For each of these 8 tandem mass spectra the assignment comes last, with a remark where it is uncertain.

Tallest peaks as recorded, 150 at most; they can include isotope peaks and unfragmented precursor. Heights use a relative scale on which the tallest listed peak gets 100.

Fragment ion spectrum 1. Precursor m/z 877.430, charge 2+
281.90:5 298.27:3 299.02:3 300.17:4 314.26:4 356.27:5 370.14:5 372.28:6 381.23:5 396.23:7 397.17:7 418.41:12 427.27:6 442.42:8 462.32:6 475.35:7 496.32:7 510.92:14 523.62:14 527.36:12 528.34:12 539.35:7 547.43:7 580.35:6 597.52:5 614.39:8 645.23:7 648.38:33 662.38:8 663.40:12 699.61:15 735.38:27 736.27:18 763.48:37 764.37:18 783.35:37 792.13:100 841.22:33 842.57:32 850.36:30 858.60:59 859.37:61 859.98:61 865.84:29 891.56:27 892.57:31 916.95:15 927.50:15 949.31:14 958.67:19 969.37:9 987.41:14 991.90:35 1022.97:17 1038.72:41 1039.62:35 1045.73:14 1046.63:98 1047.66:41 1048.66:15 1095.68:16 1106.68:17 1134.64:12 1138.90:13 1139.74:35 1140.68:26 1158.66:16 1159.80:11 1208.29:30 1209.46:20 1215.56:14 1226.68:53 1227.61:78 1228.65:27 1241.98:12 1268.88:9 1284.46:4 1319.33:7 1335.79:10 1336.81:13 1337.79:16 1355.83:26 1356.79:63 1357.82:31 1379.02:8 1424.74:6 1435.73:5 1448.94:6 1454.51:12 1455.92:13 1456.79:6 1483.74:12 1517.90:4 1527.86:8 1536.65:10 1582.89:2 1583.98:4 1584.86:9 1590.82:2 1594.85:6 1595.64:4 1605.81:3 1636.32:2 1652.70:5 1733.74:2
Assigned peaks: y4 (418.41), y5 (547.43), y6 (648.38), y7 (763.48), y8 (891.56), y9 (1038.72), y10 (1139.74), y11 (1226.68), y12 (1355.83), b3 (300.17), b10 (1106.68), b12 (1336.81), b14 (1536.65), y3-NH3 (314.26), y12-H2O (1337.79), b4-H2O (381.23), b6-H2O (597.52), b7-NH3 (699.61), b15-NH3 (1590.82), y7 isotope (764.37), y9 isotope (1039.62), y10 isotope (1140.68)
Rank 1: LN[Deamidated]AVESTFQDTESIAK
Posterior probability: 80%
Could also be: LNAVESTFQ[Deamidated]DTESIAK (15%)
Localization is not certain.

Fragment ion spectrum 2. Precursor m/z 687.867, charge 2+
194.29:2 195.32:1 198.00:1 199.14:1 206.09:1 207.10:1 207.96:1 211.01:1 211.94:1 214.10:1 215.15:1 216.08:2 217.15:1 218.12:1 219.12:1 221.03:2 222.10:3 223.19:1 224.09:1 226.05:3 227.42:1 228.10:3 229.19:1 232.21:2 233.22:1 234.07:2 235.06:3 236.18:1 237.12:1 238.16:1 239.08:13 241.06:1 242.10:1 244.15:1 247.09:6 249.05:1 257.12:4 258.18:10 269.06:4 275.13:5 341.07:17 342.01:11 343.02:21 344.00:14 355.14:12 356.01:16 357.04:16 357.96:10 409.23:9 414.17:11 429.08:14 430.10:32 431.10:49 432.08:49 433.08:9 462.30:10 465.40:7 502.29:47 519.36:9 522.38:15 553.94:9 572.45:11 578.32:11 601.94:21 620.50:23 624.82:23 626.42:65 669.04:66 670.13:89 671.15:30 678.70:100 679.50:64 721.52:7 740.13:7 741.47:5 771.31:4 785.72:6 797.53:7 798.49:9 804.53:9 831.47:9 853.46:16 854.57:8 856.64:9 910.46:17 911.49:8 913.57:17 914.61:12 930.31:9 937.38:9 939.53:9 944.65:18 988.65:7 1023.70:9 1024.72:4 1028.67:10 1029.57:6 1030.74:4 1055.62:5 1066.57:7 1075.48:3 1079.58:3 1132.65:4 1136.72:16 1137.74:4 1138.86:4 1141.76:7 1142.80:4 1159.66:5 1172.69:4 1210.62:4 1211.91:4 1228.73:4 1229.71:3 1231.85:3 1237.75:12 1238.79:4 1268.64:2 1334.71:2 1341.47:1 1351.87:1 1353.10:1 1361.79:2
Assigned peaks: y2 (234.07), y4 (462.30), y6 (797.53), y7 (910.46), y8 (1023.70), y9 (1136.72), y10 (1237.75), b2 (239.08), b4 (465.40), b5 (578.32), b6 (741.47), b7 (913.57), b8 (1028.67), b9 (1141.76), b10 (1228.73), b2-H2O (221.03), b10-H2O (1210.62), prec-H2O^2 (678.70), y7 isotope (911.49), b7 isotope (914.61), y8 isotope (1024.72), b8 isotope (1029.57), y9 isotope (1137.74), b9 isotope (1142.80), b10 isotope (1229.71), y10 isotope (1238.79)
Rank 1: HTLIIYD[Carbamidomethyl]DLSK
Posterior probability: 50%
Could also be: HTLIIYDD[Carbamidomethyl]LSK (25%)
Localization is not certain.

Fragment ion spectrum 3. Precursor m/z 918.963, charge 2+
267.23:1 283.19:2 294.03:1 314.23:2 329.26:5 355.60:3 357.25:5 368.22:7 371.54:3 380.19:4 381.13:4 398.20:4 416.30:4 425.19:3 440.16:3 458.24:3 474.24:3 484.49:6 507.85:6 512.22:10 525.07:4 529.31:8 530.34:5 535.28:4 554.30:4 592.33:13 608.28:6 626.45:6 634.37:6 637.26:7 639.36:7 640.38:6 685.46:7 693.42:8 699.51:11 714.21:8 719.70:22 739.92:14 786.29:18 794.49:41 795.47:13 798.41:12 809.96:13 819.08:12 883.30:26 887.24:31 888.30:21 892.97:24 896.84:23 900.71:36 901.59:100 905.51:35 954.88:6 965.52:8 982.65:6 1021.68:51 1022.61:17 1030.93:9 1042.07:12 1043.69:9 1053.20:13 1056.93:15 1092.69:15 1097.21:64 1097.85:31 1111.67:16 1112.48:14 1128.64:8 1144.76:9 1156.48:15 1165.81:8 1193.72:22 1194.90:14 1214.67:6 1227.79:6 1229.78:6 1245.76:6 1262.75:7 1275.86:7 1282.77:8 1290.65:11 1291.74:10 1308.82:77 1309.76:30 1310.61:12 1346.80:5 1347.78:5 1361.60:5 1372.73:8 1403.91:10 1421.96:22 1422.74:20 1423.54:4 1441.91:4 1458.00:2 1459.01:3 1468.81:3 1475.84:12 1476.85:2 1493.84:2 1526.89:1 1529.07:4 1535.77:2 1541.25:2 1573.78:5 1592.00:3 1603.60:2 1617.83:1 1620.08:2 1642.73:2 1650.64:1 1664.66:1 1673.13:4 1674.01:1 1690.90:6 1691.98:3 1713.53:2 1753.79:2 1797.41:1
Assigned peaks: y5 (592.33), y6 (693.42), y7 (794.49), y9 (1021.68), y10 (1092.69), y11 (1193.72), y12 (1308.82), y13 (1421.96), y15^2 (819.08), b4 (416.30), b5 (529.31), b10 (1043.69), b11 (1144.76), b12 (1245.76), b13 (1346.80), b14 (1475.84), b16 (1690.90), y8-NH3 (905.51), y13-H2O (1403.91), b6-H2O (626.45), b12-H2O (1227.79), y7 isotope (795.47), y9 isotope (1022.61), y11 isotope (1194.90), y12 isotope (1309.76), b14 isotope (1476.85), b16 isotope (1691.98)
Rank 1: LSSQIS[Formyl]TAVQTTTENTK
Posterior probability: 90%

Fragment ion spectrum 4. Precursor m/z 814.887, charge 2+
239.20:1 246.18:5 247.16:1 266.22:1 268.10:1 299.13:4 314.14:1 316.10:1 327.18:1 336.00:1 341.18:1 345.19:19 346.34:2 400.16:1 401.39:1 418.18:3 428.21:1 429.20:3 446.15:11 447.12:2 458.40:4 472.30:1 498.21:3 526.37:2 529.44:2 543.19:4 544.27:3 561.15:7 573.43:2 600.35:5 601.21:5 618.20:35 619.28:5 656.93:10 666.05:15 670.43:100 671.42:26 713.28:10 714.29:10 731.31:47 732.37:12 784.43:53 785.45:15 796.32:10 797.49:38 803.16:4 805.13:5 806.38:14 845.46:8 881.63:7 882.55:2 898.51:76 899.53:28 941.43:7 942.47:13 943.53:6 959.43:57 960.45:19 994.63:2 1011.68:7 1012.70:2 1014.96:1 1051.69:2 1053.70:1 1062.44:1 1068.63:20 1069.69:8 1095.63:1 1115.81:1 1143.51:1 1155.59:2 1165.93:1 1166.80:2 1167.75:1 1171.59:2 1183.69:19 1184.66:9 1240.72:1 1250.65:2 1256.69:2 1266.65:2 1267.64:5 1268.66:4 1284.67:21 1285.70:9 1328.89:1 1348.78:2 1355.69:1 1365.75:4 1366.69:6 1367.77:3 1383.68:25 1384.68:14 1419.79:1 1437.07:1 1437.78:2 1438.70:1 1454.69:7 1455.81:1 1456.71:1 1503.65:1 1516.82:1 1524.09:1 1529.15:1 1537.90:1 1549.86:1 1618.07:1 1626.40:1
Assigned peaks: y2 (246.18), y3 (345.19), y4 (458.40), y5 (573.43), y6 (670.43), y7 (784.43), y8 (898.51), y9 (1011.68), y10 (1068.63), y11 (1183.69), y12^2 (666.05), b3 (299.13), b4 (446.15), b5 (561.15), b6 (618.20), b7 (731.31), b8 (845.46), b9 (959.43), b11 (1171.59), b12 (1284.67), b13 (1383.68), b14 (1454.69), y8-NH3 (881.63), y10-NH3 (1051.69), y12-H2O^2 (656.93), b4-NH3 (429.20), b5-H2O (543.19), b6-H2O (600.35), b7-H2O (713.28), b7-NH3 (714.29), b9-H2O (941.43), b9-NH3 (942.47), b12-NH3 (1267.64), b13-H2O (1365.75), b13-NH3 (1366.69), b14-NH3 (1437.78), a4 (418.18), b4 isotope (447.12), b6 isotope (619.28), y6 isotope (671.42), b7 isotope (732.37), y7 isotope (785.45), y8-NH3 isotope (882.55), y8 isotope (899.53), b9-NH3 isotope (943.53), b9 isotope (960.45), y9 isotope (1012.70), y10 isotope (1069.69), y11 isotope (1184.66), b12-NH3 isotope (1268.66), b12 isotope (1285.70), b13-NH3 isotope (1367.77), b13 isotope (1384.68), b14-NH3 isotope (1438.70), b14 isotope (1455.81)
Rank 1: SNN[Ammonia-loss]FDGLNNPDIVAR
Posterior probability: 40%
Could also be: SN[Ammonia-loss]NFDGLNNPDIVAR (35%)
Localization is not certain.

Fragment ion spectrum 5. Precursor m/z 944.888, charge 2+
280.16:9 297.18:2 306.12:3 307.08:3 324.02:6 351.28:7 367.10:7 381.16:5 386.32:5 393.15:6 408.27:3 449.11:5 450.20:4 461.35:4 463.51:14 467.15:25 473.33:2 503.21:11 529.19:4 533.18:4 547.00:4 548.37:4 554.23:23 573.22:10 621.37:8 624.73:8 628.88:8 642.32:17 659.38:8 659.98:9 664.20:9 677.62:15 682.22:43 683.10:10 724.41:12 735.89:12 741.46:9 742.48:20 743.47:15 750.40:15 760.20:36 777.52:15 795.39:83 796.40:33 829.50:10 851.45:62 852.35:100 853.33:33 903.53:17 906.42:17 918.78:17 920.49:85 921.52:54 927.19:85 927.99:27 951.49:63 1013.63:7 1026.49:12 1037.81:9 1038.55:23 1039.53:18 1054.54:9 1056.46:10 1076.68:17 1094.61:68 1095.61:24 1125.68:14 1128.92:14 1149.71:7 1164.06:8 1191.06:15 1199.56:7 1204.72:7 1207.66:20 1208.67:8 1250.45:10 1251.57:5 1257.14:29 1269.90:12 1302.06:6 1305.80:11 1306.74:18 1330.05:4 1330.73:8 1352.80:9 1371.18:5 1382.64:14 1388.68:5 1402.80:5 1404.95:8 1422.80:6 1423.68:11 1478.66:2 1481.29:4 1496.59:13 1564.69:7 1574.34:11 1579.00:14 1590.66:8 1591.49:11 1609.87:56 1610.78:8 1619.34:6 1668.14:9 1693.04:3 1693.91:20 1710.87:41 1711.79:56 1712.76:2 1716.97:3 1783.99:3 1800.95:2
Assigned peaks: y2 (280.16), y3 (393.15), y5 (621.37), y6 (750.40), y7 (851.45), y10 (1094.61), y11 (1207.66), y13 (1422.80), b3 (467.15), b4 (554.23), b5 (682.22), b6 (795.39), b7 (852.35), b8 (951.49), b9 (1038.55), b12 (1382.64), b13 (1496.59), b14 (1609.87), b15 (1710.87), y14-H2O (1564.69), b3-H2O (449.11), b5-H2O (664.20), b6-H2O (777.52), b13-H2O (1478.66), b5 isotope (683.10), b6 isotope (796.40), b7 isotope (853.33), b9 isotope (1039.53), y10 isotope (1095.61), y11 isotope (1208.67), b14 isotope (1610.78)
Rank 1: [Formyl]-DYC[Carbamidomethyl]SQLGVSTENNLTC[Carbamidomethyl]
Posterior probability: 90%

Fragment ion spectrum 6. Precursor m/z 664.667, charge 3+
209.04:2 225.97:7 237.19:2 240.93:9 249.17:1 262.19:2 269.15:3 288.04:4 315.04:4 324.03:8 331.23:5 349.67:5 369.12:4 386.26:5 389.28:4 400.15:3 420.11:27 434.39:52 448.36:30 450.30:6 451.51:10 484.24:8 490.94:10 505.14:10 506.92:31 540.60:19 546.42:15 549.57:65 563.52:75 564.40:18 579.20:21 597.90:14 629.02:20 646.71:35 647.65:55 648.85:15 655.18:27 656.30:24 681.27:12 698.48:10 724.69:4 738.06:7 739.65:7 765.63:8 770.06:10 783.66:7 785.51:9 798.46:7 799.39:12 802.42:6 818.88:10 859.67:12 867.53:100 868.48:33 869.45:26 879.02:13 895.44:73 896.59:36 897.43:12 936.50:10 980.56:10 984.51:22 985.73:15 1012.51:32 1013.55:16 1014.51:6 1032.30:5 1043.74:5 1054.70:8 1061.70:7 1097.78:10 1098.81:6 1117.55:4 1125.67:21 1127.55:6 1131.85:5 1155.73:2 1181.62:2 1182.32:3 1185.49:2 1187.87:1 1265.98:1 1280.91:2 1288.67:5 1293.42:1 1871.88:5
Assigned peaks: y4 (420.11), y7 (798.46), y8 (895.44), y8^2 (448.36), y9^2 (505.14), y12^2 (647.65), b4 (400.15), b7 (698.48), b8 (785.51), b10 (984.51), b11 (1097.78), b11^2 (549.57), b12^2 (597.90), y3-H2O (315.04), b7-NH3 (681.27), b11-H2O^2 (540.60), b17-H2O^2 (879.02), y8 isotope (896.59), b11 isotope (1098.81)
Rank 1: LASQNALSAQLPAFC[Carbamidomethyl]SS[Formyl]AK
Posterior probability: 15%
Could also be: LASQNALSAQLPAFC[Carbamidomethyl]S[Formyl]SAK (15%)
Localization is not certain.

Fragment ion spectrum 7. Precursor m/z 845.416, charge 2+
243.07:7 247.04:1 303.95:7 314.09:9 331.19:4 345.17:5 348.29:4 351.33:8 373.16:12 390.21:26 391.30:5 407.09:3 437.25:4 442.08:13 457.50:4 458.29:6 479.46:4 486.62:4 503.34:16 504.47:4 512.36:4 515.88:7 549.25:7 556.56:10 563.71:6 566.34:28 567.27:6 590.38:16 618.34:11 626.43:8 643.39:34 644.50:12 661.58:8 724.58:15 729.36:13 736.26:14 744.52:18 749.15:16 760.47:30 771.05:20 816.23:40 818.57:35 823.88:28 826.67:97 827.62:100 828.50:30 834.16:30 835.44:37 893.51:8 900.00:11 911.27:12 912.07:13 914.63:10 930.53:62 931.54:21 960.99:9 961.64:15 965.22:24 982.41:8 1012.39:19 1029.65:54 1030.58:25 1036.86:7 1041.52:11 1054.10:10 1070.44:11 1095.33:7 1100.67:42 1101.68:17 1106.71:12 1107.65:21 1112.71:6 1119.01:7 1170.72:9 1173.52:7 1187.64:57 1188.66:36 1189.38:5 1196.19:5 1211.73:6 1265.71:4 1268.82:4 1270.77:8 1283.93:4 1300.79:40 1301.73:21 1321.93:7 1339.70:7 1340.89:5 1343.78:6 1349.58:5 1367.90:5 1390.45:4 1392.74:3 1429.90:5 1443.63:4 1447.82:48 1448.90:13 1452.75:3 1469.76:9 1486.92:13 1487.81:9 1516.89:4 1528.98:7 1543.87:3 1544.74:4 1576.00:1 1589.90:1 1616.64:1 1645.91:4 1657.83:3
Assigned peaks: y3 (351.33), y4 (479.46), y5 (566.34), y6 (729.36), y8 (930.53), y9 (1029.65), y10 (1100.67), y11 (1187.64), y12 (1300.79), y13 (1447.82), y13^2 (724.58), b2 (243.07), b3 (390.21), b4 (503.34), b5 (590.38), b7 (760.47), b9 (961.64), b11 (1211.73), b12 (1339.70), b13 (1486.92), b14 (1543.87), y5-NH3 (549.25), y13-H2O (1429.90), b3-NH3 (373.16), b6-H2O (643.39), b10-NH3 (1107.65), b13-NH3 (1469.76), b3 isotope (391.30), b4 isotope (504.47), y5 isotope (567.27), b6-H2O isotope (644.50), y8 isotope (931.54), y9 isotope (1030.58), y10 isotope (1101.68), y11 isotope (1188.66), y12 isotope (1301.73), b12 isotope (1340.89), y13 isotope (1448.90), b13 isotope (1487.81)
Rank 1: [Carbamidomethyl]-NAFLSAVNSYSQFGK
Posterior probability: 65%

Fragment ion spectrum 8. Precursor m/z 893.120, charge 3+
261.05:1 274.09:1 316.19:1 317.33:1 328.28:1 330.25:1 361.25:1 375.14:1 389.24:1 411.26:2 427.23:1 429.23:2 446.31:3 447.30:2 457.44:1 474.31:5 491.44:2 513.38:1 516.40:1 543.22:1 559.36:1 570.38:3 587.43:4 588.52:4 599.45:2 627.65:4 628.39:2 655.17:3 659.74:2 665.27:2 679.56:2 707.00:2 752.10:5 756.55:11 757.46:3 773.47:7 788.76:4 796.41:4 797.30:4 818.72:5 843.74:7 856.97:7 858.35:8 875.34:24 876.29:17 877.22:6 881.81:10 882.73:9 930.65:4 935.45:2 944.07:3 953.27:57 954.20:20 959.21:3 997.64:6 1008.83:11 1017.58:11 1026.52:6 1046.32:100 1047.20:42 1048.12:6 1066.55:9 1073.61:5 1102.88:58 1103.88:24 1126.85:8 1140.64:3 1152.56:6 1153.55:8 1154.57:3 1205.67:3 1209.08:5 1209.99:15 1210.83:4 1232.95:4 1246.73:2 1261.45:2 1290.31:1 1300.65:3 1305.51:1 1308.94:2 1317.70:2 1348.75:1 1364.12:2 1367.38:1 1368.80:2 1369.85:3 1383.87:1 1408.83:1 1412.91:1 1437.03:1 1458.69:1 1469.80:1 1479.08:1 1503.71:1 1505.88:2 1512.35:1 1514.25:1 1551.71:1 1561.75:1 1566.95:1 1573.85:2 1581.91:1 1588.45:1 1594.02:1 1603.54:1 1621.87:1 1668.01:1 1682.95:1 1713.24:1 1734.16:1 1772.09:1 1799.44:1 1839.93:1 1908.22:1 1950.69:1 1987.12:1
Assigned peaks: y9 (997.64), y12^2 (655.17), y15^2 (797.30), y18^2 (953.27), y19^2 (1017.58), y20^2 (1046.32), y21^2 (1102.88), y23^2 (1209.08), b4 (474.31), b5 (587.43), b7 (773.47), b13 (1369.85), b22^2 (1126.85), y18-H2O^2 (944.07), b7-NH3 (756.55), b10-H2O (1066.55), a4 (446.31), y19-H2O^2 or y19-NH3^2 (1008.83), b7-NH3 isotope (757.46)
Rank 1: IFNVLGEPVDDLGPVDTGTTS[Formyl]PIHR
Posterior probability: 15%
Could also be: IFNVLGEPVDDLGPVDT[Formyl]GTTSPIHR (10%); IFNVLGEPVDDLGPVDTGT[Formyl]TSPIHR (10%); IFNVLGEPVDDLGPVDTGTT[Formyl]SPIHR (5%)
Localization is not certain.

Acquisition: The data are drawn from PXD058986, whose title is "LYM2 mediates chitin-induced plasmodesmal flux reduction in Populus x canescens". In terms of species, the sample is from Populus tremula x Populus alba. Proteolysis: trypsin. Acquisition instrument: LTQ Orbitrap Velos. MS2 resolution: low (0.5 m/z tolerance).